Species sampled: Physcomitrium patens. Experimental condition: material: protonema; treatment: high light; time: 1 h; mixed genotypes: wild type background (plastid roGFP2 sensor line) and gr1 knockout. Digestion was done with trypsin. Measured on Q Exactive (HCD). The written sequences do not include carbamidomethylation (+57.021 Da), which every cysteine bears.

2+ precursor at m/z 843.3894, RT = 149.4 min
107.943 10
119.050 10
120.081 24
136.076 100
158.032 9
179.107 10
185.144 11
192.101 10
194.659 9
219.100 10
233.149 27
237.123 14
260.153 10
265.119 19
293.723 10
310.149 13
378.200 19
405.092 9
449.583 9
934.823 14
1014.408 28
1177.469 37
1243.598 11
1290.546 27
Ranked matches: {"ATHVCLDCGYIYTL": "highly likely"}
Monoisotopic mass: 1684.7589 Da
Error: +3.2 ppm
Share of listed intensity explained: 63%
Bond coverage: 5 of 13
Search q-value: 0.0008
From protein: Rubredoxin-like domain-containing protein (LOC112287366, A0A2K1JZ67)
Protein positions: 198-211
Organism: Physcomitrium patens
Precursor neutral mass: 1684.764 Da
Cleavage: one end was not made by the enzyme
Residues the ladder does not order: A1-H3, V4-G9, T13-L14
Marked peaks: 233.149 y(2) +TL, 310.149 b(3) +ATH, 1014.408 b(9), 1177.469 b(10) +Y, 1290.546 b(11) +I, 378.200 y(3)-H2O, 237.123 internal YT-CO, 265.119 internal YT, 136.076 imm Y